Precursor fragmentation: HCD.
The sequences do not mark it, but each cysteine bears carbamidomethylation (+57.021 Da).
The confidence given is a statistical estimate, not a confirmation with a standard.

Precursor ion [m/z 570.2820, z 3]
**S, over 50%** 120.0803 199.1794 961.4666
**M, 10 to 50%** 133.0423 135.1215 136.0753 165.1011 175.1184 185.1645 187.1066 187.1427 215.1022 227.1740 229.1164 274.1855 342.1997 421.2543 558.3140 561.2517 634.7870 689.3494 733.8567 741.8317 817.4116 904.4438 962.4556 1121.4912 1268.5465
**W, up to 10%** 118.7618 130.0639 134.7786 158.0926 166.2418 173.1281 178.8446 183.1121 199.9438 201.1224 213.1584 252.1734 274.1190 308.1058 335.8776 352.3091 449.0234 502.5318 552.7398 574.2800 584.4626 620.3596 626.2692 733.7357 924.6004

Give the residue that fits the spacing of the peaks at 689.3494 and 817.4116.
Difference 128.0622, in line with glutamine (Q) (residue mass 128.0586).

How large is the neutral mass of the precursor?
1707.824 Da; that is (m/z − 1.00728) times 3.

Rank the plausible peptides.
ILDVFCGSQMHFVR
Estimated confidence: 0.99
Other contenders: nothing close

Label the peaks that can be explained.
immonium F 120.0803; immonium C(cam) 133.0423; y_1-NH3 158.0926; y_1 175.1184; internal-DV-CO 187.1066; a_2 199.1794; internal-LD-CO 201.1224; internal-DV 215.1022; b_2 227.1740; internal-LD 229.1164; y_2 274.1855; internal-FC 308.1058; b_3 342.1997; y_3 421.2543; y_9-NH3^2 552.7398; y_4 558.3140; y_9^2 561.2517; y_10-NH3^2 626.2692; y_10^2 634.7870; y_5 689.3494; y_12^2 741.8317; y_6 817.4116; y_7 904.4438; y_8 961.4666; y_9 1121.4912; y_10 1268.5465

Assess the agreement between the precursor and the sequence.
Compared with the calculated m/z (570.2814), the error amounts to +1.0 ppm.

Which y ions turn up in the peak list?
y1, y2, y3, y4, y5, y6, y7, y8, y9, y10 and y12.

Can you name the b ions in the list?
b2 and b3.

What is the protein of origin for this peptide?
Glucose-6-phosphate 1-dehydrogenase (G6PD, P11413), residues 441 to 454.